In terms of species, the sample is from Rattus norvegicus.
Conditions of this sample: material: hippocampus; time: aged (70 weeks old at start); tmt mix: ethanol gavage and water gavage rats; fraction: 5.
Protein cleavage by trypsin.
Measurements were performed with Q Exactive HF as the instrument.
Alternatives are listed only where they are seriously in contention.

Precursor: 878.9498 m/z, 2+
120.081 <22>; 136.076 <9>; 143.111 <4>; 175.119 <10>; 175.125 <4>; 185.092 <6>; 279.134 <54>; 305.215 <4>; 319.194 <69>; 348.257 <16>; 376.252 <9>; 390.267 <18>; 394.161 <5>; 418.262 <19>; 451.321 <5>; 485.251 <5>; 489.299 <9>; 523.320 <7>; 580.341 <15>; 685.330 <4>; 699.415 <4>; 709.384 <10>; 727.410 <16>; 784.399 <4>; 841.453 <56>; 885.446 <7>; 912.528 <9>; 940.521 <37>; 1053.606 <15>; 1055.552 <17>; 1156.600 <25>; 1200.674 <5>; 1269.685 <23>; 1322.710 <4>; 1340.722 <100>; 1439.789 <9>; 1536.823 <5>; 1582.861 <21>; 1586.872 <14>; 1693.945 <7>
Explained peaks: y2+ +PY 279.134, y3+ +D 394.161, b1+ +[TMTpro]-A 376.252, b2+ +F 523.320, b3+ +G 580.341, b4+ +F 727.410, b5+ +N 841.453, b6+ +V 940.521, b7+ +L 1053.606, b8+ +F 1200.674, a1+ 348.257, a4+ 699.415, a6+ 912.528, Imm-F 120.081, Imm-Y 136.076, intact tag 305.215
Proposed peptide: [TMTpro]-AFGFNVLFYDPY (near certain)
Modifications: a TMTpro tag on the N-terminus; Elemental formula: C82[13C]7H118N14[15N]2O21; Theoretical neutral mass: 1755.8833 Da; Cleavage: one end was not made by the enzyme; Order not fixed by the main ion series: P11-Y12